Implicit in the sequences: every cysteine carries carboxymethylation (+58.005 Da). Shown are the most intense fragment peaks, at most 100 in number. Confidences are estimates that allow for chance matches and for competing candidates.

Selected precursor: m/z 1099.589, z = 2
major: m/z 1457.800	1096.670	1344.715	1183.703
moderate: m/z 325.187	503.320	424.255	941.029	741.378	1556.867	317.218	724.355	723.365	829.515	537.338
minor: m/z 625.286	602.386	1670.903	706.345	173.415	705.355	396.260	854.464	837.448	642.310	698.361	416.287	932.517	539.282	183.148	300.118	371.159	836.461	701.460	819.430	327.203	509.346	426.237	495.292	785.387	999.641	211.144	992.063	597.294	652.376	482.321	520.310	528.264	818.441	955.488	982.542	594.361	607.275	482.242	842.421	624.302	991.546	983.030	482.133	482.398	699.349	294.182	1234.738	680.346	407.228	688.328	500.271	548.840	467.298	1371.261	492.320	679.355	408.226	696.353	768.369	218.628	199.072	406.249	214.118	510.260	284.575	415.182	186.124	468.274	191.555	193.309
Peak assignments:
  183.148 int(PL-CO)
  186.124 int(NV-CO)
  199.072 b2-H2O
  211.144 int(PL)
  214.118 int(NV)
  300.118 b3-H2O
  317.218 y3
  325.187 int(PLN)
  327.203 int(LNV)
  415.182 b4
  416.287 y4
  424.255 int(PLNV)
  426.237 int(TPLN)
  495.292 int(PGIQV)
  500.271 a5
  503.320 y5
  510.260 b5-H2O
  528.264 b5
  537.338 int(PLNVL)
  548.840 y11(2+)
  594.361 int(PGIQVV)
  602.386 y6
  624.302 b6-H2O
  625.286 b6-NH3
  642.310 b6
  701.460 y7
  723.365 b7-H2O
  724.355 b7-NH3
  741.378 b7
  829.515 y8
  854.464 b8
  932.517 y18-NH3(2+)
  941.029 y18(2+)
  982.542 y19-H2O(2+)
  983.030 y19-NH3(2+)
  991.546 y19(2+)
  1096.670 y11
  1183.703 y12
  1344.715 y13
  1457.800 y14
  1556.867 y15
  1670.903 y16
Possible sequences: {"DTTPLNVLCSPGIQVVSVGIK": "high"}
Neutral mass: 2197.163 Da

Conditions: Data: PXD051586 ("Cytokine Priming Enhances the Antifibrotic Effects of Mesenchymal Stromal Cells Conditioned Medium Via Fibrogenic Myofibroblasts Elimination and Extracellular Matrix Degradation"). Sample species: Homo sapiens. Recorded for this sample: strain: adipose-derived mesenchymal stromal cells; material: conditioned medium; treatment: none (resting); extract: proteins retained on 3 kDa filter. The digesting enzyme was trypsin. Run on Orbitrap Fusion.